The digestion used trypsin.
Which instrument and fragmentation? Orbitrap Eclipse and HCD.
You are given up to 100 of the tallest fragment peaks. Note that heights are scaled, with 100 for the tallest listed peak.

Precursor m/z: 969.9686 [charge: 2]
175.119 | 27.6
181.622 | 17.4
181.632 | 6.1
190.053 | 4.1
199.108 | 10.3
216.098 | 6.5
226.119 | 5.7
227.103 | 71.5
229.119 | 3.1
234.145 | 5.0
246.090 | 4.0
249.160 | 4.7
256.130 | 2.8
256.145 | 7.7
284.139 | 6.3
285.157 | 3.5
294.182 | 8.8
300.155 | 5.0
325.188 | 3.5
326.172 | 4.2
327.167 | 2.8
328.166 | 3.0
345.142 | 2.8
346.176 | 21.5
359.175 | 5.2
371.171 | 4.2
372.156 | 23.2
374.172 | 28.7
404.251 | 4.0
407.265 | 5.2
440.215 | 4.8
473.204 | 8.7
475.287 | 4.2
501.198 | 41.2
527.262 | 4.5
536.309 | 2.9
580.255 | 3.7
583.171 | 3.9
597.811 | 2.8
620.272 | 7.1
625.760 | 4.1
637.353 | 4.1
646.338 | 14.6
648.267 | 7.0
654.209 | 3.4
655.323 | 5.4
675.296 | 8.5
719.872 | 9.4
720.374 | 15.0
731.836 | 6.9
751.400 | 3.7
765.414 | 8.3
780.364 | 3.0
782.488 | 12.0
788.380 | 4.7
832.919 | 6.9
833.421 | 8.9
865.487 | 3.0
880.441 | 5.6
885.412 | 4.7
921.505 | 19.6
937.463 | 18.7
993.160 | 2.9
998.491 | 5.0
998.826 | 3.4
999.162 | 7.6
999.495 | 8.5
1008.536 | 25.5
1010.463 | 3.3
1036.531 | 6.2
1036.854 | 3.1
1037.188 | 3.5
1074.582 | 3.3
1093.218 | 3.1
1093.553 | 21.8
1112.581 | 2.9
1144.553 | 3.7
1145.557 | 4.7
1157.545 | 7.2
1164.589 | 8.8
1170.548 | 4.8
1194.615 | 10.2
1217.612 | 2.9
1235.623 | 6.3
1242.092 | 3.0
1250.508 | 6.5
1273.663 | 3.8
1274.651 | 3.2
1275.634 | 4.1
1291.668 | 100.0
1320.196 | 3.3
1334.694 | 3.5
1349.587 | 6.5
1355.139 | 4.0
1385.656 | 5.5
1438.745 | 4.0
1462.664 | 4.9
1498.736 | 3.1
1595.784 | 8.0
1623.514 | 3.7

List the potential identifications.
#1 [-17.0265]-QYPEFPWSGVQTEIFK [99%]

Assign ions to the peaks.
y2 +FK = 294.182, y3 +I = 407.265, y4 +E = 536.309, y5 +T = 637.353, y6 +Q = 765.414, y8 +GV = 921.505, y9 +S = 1008.536, y10 +W = 1194.615, y10^2 = 597.811, y11 +P = 1291.668, y11^2 = 646.338, y12 +F = 1438.745, y12^2 = 719.872, y14^2 +PE = 832.919, b3 +[-17.0265]-QYP = 372.156, b4 +E = 501.198, b5 +F = 648.267, y11-18 = 1273.663, y11-17 = 1274.651, a4 = 473.204, a5 = 620.272, int GVQ = 285.157, int PWS = 371.171, int PEF = 374.172, int PWSGV = 527.262, int PWSGVQ = 655.323, y12^2 13C = 720.374, y14^2 13C = 833.421

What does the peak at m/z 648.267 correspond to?
m/z 648.267, ion b5, the first 5 residues (QYPEF), charge 1+.

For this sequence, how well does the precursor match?
m/z (calc) = 969.9673; error = +1.4 ppm.

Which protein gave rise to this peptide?
Tubulin tyrosine ligase-like family, member 12 (Ttll12, G3HXU0), residues 549 to 564.

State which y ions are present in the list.
y2, y3, y4, y5, y6, y8, y9, y10, y11, y12 and y14.